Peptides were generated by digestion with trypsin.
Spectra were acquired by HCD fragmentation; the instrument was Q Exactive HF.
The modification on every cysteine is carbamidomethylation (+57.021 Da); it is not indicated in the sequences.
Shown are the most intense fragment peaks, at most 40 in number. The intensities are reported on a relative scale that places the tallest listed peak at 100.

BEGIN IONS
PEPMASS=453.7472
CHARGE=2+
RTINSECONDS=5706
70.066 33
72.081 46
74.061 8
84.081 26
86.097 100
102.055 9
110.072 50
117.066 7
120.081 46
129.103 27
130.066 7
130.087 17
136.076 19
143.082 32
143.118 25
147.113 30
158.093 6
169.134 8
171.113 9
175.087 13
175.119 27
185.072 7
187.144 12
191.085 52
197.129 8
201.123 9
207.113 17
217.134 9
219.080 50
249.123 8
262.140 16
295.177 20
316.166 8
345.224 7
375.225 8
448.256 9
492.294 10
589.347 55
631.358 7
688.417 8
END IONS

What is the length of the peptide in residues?
Residues: 8.

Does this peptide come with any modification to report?
Modifications to report: none.

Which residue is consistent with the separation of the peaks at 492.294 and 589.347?
The gap comes to 97.053. The residue that fits is proline (P), residue mass 97.053.

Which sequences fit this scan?
- SMVPFAVR, probability 0.99

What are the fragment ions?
{"589.347": "y5", "191.085": "a2", "219.080": "b2", "72.081": "imm. V", "120.081": "imm. F", "70.066": "imm. P", "175.119": "y1", "143.118": "internal-AV-CO", "295.177": "y5^2", "492.294": "y4", "171.113": "internal-AV", "197.129": "internal-VP", "316.166": "internal-PFA", "169.134": "internal-VP-CO", "688.417": "y6", "345.224": "y3", "158.093": "y1-NH3"}